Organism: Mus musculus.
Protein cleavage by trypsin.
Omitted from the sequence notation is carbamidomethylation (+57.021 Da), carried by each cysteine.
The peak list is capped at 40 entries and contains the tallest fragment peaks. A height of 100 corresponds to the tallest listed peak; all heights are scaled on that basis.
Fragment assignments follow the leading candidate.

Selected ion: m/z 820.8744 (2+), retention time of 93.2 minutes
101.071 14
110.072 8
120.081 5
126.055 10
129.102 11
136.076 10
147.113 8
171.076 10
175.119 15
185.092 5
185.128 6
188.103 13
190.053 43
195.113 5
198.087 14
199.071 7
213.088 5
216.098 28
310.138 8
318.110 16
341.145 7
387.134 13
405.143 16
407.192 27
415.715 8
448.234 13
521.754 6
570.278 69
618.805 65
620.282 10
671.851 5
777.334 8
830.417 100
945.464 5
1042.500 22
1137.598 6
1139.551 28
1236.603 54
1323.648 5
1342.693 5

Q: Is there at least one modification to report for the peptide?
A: Yes, report acetylation on the N-terminus and oxidation on M1.

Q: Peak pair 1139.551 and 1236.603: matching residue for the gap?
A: Delta = 97.052; match: proline (P) (residue mass 97.053).

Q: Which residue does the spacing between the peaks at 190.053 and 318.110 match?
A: The observed gap, 128.057, agrees with the residue mass of glutamine (Q), 128.059.

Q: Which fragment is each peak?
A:
immonium Q: 101.071
y1+: 175.119
int. SP: 185.092
int. QS-CO: 188.103
b1+: 190.053
int. PP: 195.113
int. QS-H2O: 198.087
int. PD: 213.088
int. QS: 216.098
int. PPD: 310.138
b2+: 318.110
b3-CH4SO+: 341.145
b3-H2O+: 387.134
b3+: 405.143
int. PPPD: 407.192
y7++: 415.715
y3+: 448.234
y9++: 521.754
y10++: 570.278
y11++: 618.805
y5+: 620.282
y7+: 830.417
y9+: 1042.500
y10+: 1139.551
y11+: 1236.603
y12+: 1323.648

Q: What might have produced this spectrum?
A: [+42.0106]-M[+15.9949]QSPPPDPLGDCLR
Estimated confidence: 99%
Alternative assignments: none found